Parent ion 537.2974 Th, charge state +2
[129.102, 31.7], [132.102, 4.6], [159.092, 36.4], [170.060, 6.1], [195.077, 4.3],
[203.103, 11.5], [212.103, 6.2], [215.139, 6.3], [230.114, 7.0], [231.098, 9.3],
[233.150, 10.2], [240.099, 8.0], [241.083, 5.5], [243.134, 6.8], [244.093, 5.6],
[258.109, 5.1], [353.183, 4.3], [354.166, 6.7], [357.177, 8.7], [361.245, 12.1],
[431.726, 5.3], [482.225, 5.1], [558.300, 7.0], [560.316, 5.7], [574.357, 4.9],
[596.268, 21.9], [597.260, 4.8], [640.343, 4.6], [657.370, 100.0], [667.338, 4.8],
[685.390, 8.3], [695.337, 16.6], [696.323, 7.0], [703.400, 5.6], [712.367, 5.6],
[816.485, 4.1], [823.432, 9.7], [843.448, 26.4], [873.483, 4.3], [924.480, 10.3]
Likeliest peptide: QELENVKTL (prob. 0.99)
Chemical formula: C46H80N12O17
Theoretical neutral mass: 1072.5764 Da
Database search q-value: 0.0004
Taxon: Homo sapiens
Stretches of unproven order: Q1-E2, N5-V6
Labelled peaks: {"596.268": "b5-H2O", "695.337": "b6-H2O", "361.245": "y3", "924.480": "b8-H2O", "233.150": "y2", "823.432": "b7-H2O", "357.177": "internal-LEN", "685.390": "y6-H2O", "240.099": "b2-H2O", "696.323": "b6-NH3", "230.114": "a2", "354.166": "b3-NH3", "215.139": "y2-H2O", "703.400": "y6", "241.083": "b2-NH3", "482.225": "b4-H2O", "258.109": "b2", "574.357": "y5", "132.102": "y1", "353.183": "b3-H2O", "816.485": "y7"}

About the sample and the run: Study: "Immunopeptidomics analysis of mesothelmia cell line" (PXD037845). The biological source of the sample is Homo sapiens. Which protease was used? None; the peptides were measured undigested. Analysis was carried out on Orbitrap Fusion.